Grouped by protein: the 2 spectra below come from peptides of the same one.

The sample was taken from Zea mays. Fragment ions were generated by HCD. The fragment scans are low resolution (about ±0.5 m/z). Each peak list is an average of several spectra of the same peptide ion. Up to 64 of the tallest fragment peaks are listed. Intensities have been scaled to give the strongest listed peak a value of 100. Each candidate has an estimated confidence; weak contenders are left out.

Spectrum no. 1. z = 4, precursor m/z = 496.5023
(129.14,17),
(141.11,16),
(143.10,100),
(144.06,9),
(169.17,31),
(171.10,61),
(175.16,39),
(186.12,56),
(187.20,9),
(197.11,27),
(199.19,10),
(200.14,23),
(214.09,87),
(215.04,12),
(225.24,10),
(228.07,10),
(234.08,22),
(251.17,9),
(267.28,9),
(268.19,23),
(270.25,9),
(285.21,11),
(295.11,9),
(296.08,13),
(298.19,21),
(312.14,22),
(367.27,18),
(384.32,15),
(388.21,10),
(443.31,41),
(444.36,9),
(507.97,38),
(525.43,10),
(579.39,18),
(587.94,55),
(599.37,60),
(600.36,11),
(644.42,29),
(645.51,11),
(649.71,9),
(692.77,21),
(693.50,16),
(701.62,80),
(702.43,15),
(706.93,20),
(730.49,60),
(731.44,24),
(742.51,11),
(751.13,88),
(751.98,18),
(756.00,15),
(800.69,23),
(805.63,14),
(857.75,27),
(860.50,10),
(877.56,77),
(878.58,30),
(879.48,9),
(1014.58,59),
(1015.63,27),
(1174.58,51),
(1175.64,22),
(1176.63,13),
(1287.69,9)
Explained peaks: 175.16: y(1), 312.14: y(2), 443.31: y(3), 599.37: y(5), 730.49: y(6), 877.56: y(7), 1014.58: y(8), 507.97: y(8) 2+, 1174.58: y(9), 587.94: y(9) 2+, 1287.69: y(10), 644.42: y(10) 2+, 701.62: y(11) 2+, 751.13: y(12) 2+, 800.69: y(13) 2+, 857.75: y(14) 2+, 171.10: b(2), 270.25: b(3), 384.32: b(4), 860.50: y(7)-NH3, 367.27: b(4)-NH3, 143.10: a(2), 444.36: y(3) iso1, 600.36: y(5) iso1, 731.44: y(6) iso1, 878.58: y(7) iso1, 1015.63: y(8) iso1, 1175.64: y(9) iso1
Assignment: AVVNVVNIC(cam)HFMGVMHR
Match confidence: secure, 99%
Not ruled out: n/a

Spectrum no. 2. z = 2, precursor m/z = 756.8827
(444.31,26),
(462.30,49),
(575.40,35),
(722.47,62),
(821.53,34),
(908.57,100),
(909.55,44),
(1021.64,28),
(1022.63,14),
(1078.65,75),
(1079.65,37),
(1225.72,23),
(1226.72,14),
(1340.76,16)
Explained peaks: 462.30: y(4), 575.40: y(5), 722.47: y(6), 821.53: y(7), 908.57: y(8), 1021.64: y(9), 1078.65: y(10), 1225.72: y(11), 1340.76: y(12), 444.31: y(4)-H2O, 909.55: y(8) iso1, 1022.63: y(9) iso1, 1079.65: y(10) iso1, 1226.72: y(11) iso1
Assignment: ATDFGLSVFIEEGK
Match confidence: secure, 99%
Not ruled out: n/a

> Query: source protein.
Calcium-dependent protein kinase 2 (CPK2, P49101).

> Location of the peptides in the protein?
AVVNVVNICHFMGVMHR (172-188), ATDFGLSVFIEEGK (208-221).

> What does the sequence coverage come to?
31 of 513 residues, which is 6%.